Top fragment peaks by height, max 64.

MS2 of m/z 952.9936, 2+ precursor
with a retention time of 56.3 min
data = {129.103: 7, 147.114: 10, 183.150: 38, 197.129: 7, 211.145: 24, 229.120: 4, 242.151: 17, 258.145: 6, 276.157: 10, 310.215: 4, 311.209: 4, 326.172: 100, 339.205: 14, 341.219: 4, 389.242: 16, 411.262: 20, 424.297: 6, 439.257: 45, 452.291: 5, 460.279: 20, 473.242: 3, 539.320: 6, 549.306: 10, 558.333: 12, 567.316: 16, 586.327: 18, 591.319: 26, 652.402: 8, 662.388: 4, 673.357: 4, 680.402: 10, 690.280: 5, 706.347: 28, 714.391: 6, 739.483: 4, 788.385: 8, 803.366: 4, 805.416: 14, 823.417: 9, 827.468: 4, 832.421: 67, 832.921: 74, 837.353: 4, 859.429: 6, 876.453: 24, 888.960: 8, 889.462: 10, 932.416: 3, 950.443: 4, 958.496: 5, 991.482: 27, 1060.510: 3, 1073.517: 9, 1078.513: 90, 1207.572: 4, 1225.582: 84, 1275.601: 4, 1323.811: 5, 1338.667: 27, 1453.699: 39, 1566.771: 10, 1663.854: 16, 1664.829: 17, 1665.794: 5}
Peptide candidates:
  GALPLDLFSDAVDMALEK (99%)
Modified residues: none; Molecular formula: C85H137N19O28S; Mass error: +6.6 ppm; Intensity explained: 87%; Backbone bonds with an ion: 16 of 17; Protein match: DSBA-like thioredoxin domain protein (DVU_0034, Q72G27); Location: 239-256; Precursor neutral mass: 1903.973 Da; Order not fixed by the main ion series: G1-A2
Assignments:
PLD internal 326.172
y10 1078.513
y11 1225.582
y15++ M+1 832.921
y15++ 832.421
LPLD internal 439.257
y13 1453.699
LP-CO internal 183.150
y6 706.347
y9 991.482
y12 1338.667
y5 591.319
LP internal 211.145
y8 876.453
y4 460.279
PLDLF internal 586.327
b3 242.151
y3 389.242
b6 567.316
y7 805.416
b4 339.205
y2 276.157
b6-H2O 549.306
y16++ M+1 889.462
y14 1566.771
y1 147.114
b7 680.402
y15-H2O++ 823.417
y16++ 888.960
a7 652.402
y7-NH3 788.385
y1-H2O 129.103
y2-H2O 258.145
y8-NH3 859.429
a6 539.320
b5 452.291
a4 311.209
b8 827.468
LD internal 229.120
b7-H2O 662.388
y11-H2O 1207.572
PLDLFS internal 673.357
y10-H2O 1060.510

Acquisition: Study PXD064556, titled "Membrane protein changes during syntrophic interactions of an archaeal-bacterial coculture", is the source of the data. The study's record names Nitratidesulfovibrio vulgaris str. Hildenborough and Methanococcus maripaludis S2. Recorded for this sample: material: whole cells; medium: CCMA medium, anaerobic, 37 °C; time: stationary phase. Cleavage enzyme: trypsin. Fragmentation was carried out by HCD, with Orbitrap Exploris 480 as the instrument.